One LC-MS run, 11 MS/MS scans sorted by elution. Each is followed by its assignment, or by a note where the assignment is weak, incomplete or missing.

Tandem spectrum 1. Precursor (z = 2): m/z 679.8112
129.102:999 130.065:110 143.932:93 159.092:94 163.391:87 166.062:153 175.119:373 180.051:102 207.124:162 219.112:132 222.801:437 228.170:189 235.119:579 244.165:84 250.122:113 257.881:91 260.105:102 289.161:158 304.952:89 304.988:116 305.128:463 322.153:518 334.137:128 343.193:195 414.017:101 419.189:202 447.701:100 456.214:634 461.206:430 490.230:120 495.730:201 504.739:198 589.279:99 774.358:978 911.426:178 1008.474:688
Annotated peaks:
imm W	159.09
y1	175.12
int(PH-CO)	207.12
int(PH)	235.12
y2	289.16
a2	322.15
y7-NH3^2	447.70
y7^2	456.21
y8^2	504.74
y4	589.28
y6	774.36
y7	911.43
y8	1008.47
Proposed peptide: WYPHGQYHNR at M+1 [0.99]

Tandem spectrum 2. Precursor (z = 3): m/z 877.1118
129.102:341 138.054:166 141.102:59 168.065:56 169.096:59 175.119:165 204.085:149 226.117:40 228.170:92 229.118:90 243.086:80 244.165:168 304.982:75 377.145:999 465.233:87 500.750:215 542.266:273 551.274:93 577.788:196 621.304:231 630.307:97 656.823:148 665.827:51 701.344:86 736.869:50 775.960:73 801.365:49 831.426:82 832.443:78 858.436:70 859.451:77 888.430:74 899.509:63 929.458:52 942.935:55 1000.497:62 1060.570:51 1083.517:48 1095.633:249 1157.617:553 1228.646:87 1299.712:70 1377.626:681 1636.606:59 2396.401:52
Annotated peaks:
y1-H2O	129.10
int(AP-CO)	141.10
int(AP)	169.10
y2	244.17
b10^2	465.23
b11^2	500.75
b12-H2O^2	542.27
b12^2	551.27
b13-H2O^2	577.79
b14-H2O^2	621.30
b14^2	630.31
b15-H2O^2	656.82
b15^2	665.83
b16^2	701.34
b17^2	736.87
b10	929.46
b11	1000.50
y12	1060.57
b12-H2O	1083.52
y13	1157.62
y14	1228.65
Proposed peptide: PSHHGVTAAAATASAAAPASASTASGALPK [0.90]

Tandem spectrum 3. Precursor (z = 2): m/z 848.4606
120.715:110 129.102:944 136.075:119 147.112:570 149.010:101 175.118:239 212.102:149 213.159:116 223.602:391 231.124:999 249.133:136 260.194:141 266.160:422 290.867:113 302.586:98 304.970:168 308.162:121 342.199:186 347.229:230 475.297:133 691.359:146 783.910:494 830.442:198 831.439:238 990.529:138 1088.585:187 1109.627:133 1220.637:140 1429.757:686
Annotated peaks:
y1-H2O	129.10
y1	147.11
int(IV)	213.16
b2-NH3	249.13
y2	260.19
b2	266.16
y3	347.23
y6	691.36
y16^2	783.91
y10	1088.59
b13	1220.64
y15	1429.76
Proposed peptide: KHGGGGIVANLSEQSLK at M+1 [0.99]

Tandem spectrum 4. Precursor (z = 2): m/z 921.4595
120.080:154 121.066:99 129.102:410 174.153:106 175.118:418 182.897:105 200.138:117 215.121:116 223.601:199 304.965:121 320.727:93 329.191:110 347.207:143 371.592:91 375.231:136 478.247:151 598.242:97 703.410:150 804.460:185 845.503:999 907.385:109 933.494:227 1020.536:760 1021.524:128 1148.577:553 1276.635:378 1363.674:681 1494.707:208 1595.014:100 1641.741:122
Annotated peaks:
imm F	120.08
y1	175.12
b2	200.14
b3-H2O	329.19
b3	347.21
y3	375.23
b4	478.25
y6	703.41
y7	804.46
y8	933.49
y9	1020.54
y10	1148.58
y11	1276.64
y12	1363.67
y13	1494.71
Proposed peptide: KAFMSQQSETSLQSIR at M+1 [0.99]

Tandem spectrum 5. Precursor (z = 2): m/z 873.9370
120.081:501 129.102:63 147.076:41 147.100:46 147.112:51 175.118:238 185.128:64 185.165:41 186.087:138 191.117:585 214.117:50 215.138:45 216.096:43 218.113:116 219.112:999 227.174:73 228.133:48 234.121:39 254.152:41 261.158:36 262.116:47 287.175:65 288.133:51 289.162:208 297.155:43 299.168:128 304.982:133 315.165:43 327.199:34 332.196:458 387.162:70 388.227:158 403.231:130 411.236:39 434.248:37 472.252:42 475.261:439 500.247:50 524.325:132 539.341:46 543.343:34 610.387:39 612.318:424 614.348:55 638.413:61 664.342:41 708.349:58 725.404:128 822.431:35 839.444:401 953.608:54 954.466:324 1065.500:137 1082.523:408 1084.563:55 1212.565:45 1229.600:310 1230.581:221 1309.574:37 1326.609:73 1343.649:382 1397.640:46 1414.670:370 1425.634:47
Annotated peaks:
imm F	120.08
y1	175.12
int(IA)	185.13
int(AN)	186.09
a2	191.12
int(VN)	214.12
b2	219.11
int(NL)	228.13
int(NF-CO)	234.12
int(FI)	261.16
int(NF)	262.12
y2	289.16
int(IAN)	299.17
b3	332.20
y3	388.23
b4	403.23
y4	475.26
b5-NH3	500.25
y5	612.32
b6	664.34
y6	725.40
y7-NH3	822.43
y7	839.44
y8	954.47
y9-NH3	1065.50
y9	1082.52
y10-NH3	1212.57
y10	1229.60
y11-NH3	1326.61
y11	1343.65
y12-NH3	1397.64
y12	1414.67
Proposed peptide: AFIANFQDNLHSVNR at M+1 [0.99]

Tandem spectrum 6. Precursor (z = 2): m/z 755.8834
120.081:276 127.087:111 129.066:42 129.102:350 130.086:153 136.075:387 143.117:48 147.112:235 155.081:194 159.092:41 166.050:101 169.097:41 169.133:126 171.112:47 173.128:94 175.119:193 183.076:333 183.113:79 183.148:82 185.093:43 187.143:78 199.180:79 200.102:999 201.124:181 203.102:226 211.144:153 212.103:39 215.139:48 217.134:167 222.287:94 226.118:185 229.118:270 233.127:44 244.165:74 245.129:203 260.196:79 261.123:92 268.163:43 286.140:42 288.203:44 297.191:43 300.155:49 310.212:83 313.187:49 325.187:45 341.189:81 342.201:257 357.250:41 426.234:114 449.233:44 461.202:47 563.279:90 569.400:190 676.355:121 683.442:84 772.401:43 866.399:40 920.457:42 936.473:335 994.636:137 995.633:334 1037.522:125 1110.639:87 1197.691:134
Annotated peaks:
y1-H2O	129.10
y1-NH3	130.09
imm Y	136.08
y1	147.11
a2	201.12
b2	229.12
b3	342.20
y4	449.23
int(DLMT)	461.20
y5	563.28
y6	676.36
y8	936.47
y9	1037.52
Proposed peptide: LDLMTPYLNTSNK at M+1 [0.99]

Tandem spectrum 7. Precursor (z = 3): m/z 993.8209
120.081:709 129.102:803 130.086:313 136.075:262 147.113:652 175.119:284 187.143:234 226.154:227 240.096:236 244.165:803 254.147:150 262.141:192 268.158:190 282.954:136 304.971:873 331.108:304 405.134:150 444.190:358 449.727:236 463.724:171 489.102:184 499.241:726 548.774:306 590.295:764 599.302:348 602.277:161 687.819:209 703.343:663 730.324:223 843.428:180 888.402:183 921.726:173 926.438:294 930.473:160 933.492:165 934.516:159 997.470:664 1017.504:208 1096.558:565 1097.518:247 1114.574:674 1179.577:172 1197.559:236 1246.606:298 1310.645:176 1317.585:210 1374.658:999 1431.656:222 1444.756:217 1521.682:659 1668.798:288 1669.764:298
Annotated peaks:
imm F	120.08
y1-H2O	129.10
y1-NH3	130.09
y1	147.11
y2-H2O	226.15
y2	244.17
b9^2	463.72
b10^2	499.24
b11^2	548.77
b12-H2O^2	590.30
b12^2	599.30
y5	602.28
y13^2	687.82
b7	730.32
b9	926.44
y8	930.47
b10	997.47
y9	1017.50
b11	1096.56
b12-H2O	1179.58
y11	1246.61
y13	1374.66
y15	1668.80
Proposed peptide: KGPGM[Oxidation]ENPVAVTIFFGANDSSLKDENPK at M+1 [0.70] / KGP[Oxidation]GMENPVAVTIFFGANDSSLKDENPK at M+1 [0.20]
Same sequence; the site is what is uncertain.

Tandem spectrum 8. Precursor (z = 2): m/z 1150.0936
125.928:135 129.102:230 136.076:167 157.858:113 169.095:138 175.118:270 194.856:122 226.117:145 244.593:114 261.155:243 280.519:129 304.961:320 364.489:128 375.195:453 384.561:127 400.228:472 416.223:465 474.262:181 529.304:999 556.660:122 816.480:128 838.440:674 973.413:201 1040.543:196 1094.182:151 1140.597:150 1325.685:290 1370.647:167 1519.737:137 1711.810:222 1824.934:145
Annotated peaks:
y1-H2O	129.10
imm Y	136.08
y2	261.16
y3	375.20
b3	400.23
y4	474.26
b7	816.48
prec-H2O^2	1140.60
b11	1370.65
b15	1711.81
b16	1824.93
Proposed peptide: RKDGVFLYFEDNAGVIVNNK at M+1 [0.90]

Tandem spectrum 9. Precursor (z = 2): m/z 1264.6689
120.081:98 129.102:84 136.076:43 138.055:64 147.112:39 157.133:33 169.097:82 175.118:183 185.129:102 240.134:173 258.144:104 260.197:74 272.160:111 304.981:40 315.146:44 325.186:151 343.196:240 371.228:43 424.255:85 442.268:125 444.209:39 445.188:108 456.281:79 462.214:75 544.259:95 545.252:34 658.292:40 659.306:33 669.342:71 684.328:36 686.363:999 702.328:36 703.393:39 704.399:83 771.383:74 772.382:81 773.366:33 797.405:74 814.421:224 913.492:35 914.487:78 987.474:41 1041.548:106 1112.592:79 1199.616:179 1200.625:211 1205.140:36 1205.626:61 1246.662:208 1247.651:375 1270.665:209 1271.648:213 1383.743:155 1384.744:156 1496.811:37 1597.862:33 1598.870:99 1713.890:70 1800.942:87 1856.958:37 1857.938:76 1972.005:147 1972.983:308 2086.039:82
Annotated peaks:
int(AL-CO)	157.13
b2-H2O	169.10
y1	175.12
int(AL)	185.13
b3-H2O	240.13
b3	258.14
int(SAL)	272.16
int(VQP)	325.19
int(SALA)	343.20
b4	371.23
b5-H2O	424.26
b5	442.27
y6-NH3	669.34
y6	686.36
b9-NH3	797.41
b9	814.42
y8	913.49
y8+i	914.49
y9	1041.55
y10	1112.59
y11	1199.62
y11+i	1200.63
y24-H2O^2	1205.14
y24-NH3^2	1205.63
y12	1270.67
y13	1383.74
y13+i	1384.74
y14	1496.81
y15	1597.86
y15+i	1598.87
y18	1856.96
y19	1972.01
Proposed peptide: VSALALN[Deamidated]GSDTLLASAQVQPPSMVR at M+2 [0.60] / VSALALNGSDTLLASAQVQPPSMVR at M+3 [0.30]
The extra dalton could be deamidation or an isotope peak.

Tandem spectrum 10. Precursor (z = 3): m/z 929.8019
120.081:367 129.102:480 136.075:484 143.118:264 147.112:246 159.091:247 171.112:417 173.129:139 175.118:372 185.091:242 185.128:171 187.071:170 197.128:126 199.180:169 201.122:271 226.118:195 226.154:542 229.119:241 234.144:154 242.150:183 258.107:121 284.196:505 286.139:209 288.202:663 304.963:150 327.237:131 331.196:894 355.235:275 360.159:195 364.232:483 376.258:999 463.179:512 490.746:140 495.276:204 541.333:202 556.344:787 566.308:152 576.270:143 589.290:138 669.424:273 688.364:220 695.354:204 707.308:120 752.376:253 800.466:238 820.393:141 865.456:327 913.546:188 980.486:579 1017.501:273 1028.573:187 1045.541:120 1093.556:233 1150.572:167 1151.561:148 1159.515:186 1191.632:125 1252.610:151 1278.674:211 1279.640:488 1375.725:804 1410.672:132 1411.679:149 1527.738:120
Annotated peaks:
y1-H2O	129.10
imm Y	136.08
int(GI-CO)	143.12
y1	147.11
int(GI)	171.11
int(PS)	185.09
int(EG)	187.07
a2	199.18
int(ID-CO)	201.12
int(PK)	226.15
int(ID)	229.12
y2	234.14
int(AEG)	258.11
int(GID)	286.14
y3	331.20
int(DLM)	360.16
b3	364.23
int(PSYD)	463.18
b9^2	490.75
b4	495.28
y5	556.34
b5	566.31
y6	669.42
y12^2	688.36
b6	695.35
int(PSYDLM)	707.31
b7	752.38
y7	800.47
b8	865.46
y8	913.55
b9	980.49
y18^2	1017.50
y9	1028.57
b10	1093.56
b11	1150.57
y10	1191.63
y11	1278.67
b12	1279.64
y12	1375.73
b13	1410.67
b13+i	1411.68
Proposed peptide: ILHMAEGIDIGEMPSYDLMLPKPSK at M+2 [0.99]

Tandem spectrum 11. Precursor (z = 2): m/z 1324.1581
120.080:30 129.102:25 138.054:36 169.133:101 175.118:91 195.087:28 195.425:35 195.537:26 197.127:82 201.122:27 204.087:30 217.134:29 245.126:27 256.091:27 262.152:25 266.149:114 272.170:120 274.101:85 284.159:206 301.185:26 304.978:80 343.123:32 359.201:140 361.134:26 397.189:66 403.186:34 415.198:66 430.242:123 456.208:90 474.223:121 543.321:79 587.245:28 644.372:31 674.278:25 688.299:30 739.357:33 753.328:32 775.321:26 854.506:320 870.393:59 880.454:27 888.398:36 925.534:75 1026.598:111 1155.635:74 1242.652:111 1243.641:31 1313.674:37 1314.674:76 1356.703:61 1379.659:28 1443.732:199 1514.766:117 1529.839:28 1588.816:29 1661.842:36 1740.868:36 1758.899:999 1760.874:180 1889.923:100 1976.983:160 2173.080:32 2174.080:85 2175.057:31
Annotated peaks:
imm F	120.08
int(PV-CO)	169.13
y1	175.12
int(PV)	197.13
int(LS)	201.12
int(PF-CO)	217.13
int(PF)	245.13
b3-H2O	256.09
int(SPV-H2O)	266.15
y2	272.17
b3	274.10
int(SPV)	284.16
y3	359.20
int(PVSM)	415.20
y4	430.24
b5-H2O	456.21
b5	474.22
y5	543.32
y6	644.37
b8-H2O	739.36
y8	854.51
b9-H2O	870.39
b9	888.40
y9	925.53
y10	1026.60
y11	1155.64
y12	1242.65
prec-H2O^2	1314.67
y13	1356.70
y14	1443.73
y15	1514.77
y16	1661.84
y17-H2O	1740.87
y17	1758.90
y18	1889.92
y19	1976.98
y21	2173.08
y21+i	2174.08
Proposed peptide: ASDLSPVSMPFASNSETAPLTLASPR at M+1 [0.95] / ASDSLPVSMPFASNSETAPLTLASPR at M+1 [0.05]
The peaks leave doubt about the order of one residue pair.

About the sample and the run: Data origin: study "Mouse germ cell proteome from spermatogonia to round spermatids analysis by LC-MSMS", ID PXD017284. Source species: Mus musculus. Experimental condition: material: male germ cells; fraction: fraction 4. The protease here was trypsin. Spectra were recorded on Q Exactive HF using HCD fragmentation.